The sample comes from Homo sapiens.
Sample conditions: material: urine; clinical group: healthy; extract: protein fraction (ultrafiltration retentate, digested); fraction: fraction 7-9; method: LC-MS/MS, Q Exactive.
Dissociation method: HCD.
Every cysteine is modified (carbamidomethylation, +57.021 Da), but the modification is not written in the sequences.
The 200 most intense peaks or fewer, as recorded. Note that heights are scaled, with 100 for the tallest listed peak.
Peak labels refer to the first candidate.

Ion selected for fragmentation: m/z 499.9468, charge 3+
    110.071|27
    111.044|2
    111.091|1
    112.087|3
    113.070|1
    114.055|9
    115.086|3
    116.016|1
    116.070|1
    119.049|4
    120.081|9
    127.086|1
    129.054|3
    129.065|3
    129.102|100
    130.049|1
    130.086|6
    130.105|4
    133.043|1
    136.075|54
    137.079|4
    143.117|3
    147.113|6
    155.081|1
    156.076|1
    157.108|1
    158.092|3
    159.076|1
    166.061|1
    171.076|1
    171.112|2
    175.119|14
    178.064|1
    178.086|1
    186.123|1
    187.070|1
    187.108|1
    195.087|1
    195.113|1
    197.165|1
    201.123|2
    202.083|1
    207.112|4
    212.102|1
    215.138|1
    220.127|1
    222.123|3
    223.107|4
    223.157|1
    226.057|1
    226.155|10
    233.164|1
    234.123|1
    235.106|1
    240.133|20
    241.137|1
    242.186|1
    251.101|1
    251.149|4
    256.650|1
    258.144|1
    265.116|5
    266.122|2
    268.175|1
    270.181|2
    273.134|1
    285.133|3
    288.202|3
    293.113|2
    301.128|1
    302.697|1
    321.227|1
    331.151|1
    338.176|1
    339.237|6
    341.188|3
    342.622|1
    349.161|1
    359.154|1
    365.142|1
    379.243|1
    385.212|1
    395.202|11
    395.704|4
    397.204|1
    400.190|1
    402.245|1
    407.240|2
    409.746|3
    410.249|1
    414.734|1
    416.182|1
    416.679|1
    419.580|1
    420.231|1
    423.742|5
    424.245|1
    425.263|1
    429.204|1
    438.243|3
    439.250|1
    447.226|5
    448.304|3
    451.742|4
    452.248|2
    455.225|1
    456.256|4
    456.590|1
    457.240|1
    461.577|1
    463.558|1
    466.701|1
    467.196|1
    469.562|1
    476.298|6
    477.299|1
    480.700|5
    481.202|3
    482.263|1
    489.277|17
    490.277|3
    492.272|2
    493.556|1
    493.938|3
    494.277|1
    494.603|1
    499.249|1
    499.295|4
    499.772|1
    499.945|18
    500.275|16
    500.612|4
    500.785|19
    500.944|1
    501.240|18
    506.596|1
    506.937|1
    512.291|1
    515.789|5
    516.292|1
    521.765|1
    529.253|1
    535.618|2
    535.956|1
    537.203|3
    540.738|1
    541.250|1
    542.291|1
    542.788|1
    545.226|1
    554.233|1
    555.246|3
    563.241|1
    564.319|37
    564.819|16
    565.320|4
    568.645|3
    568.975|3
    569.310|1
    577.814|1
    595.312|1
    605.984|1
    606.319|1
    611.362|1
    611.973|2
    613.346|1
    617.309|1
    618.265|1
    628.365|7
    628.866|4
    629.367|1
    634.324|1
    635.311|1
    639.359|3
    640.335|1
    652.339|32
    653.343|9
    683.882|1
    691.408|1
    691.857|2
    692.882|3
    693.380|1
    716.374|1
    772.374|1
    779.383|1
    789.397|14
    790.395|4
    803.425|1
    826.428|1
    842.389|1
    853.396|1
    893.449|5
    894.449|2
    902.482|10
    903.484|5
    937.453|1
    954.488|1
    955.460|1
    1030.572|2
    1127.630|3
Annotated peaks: 175.119 = y1, 288.202 = y2, 402.245 = y3, 489.277 = y4, 652.339 = y5, 789.397 = y6, 395.202 = y6++, 902.482 = y7, 451.742 = y7++, 1030.572 = y8, 515.789 = y8++, 1127.630 = y9, 564.319 = y9++, 628.365 = y10++, 692.882 = y11++, 114.055 = b1, 423.742 = b7++, 157.108 = y1-H2O, 158.092 = y1-NH3, 385.212 = y3-NH3, 634.324 = y5-H2O, 635.311 = y5-NH3, 772.374 = y6-NH3, 683.882 = y11-H2O++, 691.408 = b6-H2O, 414.734 = b7-H2O++, 493.938 = precursor-H2O+++, 499.945 = precursor+++, 202.083 = SN internal, 223.107 = YS-CO internal, 226.155 = KP internal, 240.133 = EK-H2O internal, 242.186 = KL internal, 251.101 = YS internal, 251.149 = LH internal, 258.144 = EK internal, 273.134 = HY-CO internal, 301.128 = HY internal, 339.237 = PKL internal, 365.142 = YSN internal, 379.243 = KLH internal, 476.298 = PKLH internal, 501.240 = LHYS internal, 639.359 = PKLHY internal, 110.071 = H immonium, 112.087 = R-NH3 immonium, 136.075 = Y immonium, 137.079 = Y immonium M+1, 241.137 = EK-H2O internal M+1, 395.704 = y6++ M+1, 424.245 = b7++ M+1, 452.248 = y7++ M+1, 477.299 = PKLH internal M+1, 490.277 = y4 M+1, 494.277 = precursor-H2O+++ M+1, 500.275 = precursor+++ M+1, 500.612 = precursor+++ M+2, 500.944 = precursor+++ M+3, 516.292 = y8++ M+1, 564.819 = y9++ M+1, 565.320 = y9++ M+2, 628.866 = y10++ M+1, 629.367 = y10++ M+2, 653.343 = y5 M+1, 693.380 = y11++ M+1, 790.395 = y6 M+1, 903.484 = y7 M+1
What it could be:
1. [Acetyl]-AEKPKLHYSNIR - 90%
Modified residues: acetylation on the N-terminus | Elemental formula: C67H108N20O19 | Precursor mass error: +5.7 ppm | Explained intensity: 58% | Protein: Glutathione S-transferase A2 (GSTA2, P09210) | Position in protein: 2-13 | Species: Homo sapiens | Order not shown by the fragments: none